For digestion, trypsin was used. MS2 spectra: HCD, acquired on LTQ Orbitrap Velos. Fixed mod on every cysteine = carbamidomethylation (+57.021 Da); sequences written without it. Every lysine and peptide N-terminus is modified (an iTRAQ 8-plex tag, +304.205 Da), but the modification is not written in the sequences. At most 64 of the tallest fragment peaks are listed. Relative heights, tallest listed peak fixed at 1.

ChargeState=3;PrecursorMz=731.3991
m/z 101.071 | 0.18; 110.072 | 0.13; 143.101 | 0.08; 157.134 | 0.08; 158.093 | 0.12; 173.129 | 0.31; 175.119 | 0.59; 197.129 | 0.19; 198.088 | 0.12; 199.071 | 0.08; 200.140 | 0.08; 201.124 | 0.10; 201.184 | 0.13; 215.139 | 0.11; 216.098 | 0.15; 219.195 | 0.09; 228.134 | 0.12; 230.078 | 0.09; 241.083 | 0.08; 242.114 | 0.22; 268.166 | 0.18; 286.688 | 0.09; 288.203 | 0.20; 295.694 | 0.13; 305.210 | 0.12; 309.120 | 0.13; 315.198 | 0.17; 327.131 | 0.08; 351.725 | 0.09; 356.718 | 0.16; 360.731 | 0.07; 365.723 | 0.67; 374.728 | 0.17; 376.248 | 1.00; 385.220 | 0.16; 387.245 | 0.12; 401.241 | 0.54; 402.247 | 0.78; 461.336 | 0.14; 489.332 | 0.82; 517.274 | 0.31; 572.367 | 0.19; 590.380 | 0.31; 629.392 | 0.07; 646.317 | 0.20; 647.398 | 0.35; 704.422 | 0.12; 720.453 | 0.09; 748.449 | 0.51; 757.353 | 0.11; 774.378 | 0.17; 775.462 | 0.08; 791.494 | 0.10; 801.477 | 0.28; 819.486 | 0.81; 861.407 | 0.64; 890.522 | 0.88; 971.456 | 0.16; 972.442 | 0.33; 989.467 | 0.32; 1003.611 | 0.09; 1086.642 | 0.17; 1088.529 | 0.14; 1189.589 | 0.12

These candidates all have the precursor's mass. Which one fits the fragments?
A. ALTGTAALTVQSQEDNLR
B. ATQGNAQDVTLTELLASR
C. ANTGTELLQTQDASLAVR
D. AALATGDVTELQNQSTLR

Answer: A
Ion types: b and y; matched: 18 for A, 4 for B, 3 for C and 6 for D.

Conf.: 99%
Interpreted peaks: {"y1 +R": 175.12, "y2 +L": 288.20, "y3 +N": 402.25, "y4 +D": 517.27, "y5 +E": 646.32, "y6 +Q": 774.38, "y7 +S": 861.41, "y8 +Q": 989.47, "y9 +V": 1088.53, "y10 +T": 1189.59, "b1 +A": 376.25, "b2 +L": 489.33, "b3 +T": 590.38, "b4 +G": 647.40, "b5 +T": 748.45, "b6 +A": 819.49, "b7 +A": 890.52, "b8 +L": 1003.61, "y1-NH3": 158.09, "y3-NH3": 385.22, "y6-NH3": 757.35, "y8-H2O": 971.46, "y8-NH3": 972.44, "b3-H2O": 572.37, "b4-H2O": 629.39, "b6-H2O": 801.48, "b9-H2O": 1086.64, "a2": 461.34, "a5": 720.45, "a6": 791.49, "int TV-CO": 173.13, "int LT-H2O": 197.13, "int QS-H2O": 198.09, "int VQ-CO": 200.14, "int TV": 201.12, "int LT": 215.14, "int QS": 216.10, "int VQ": 228.13, "int DN": 230.08, "immonium Q": 101.07, "cleaved tag": 305.21}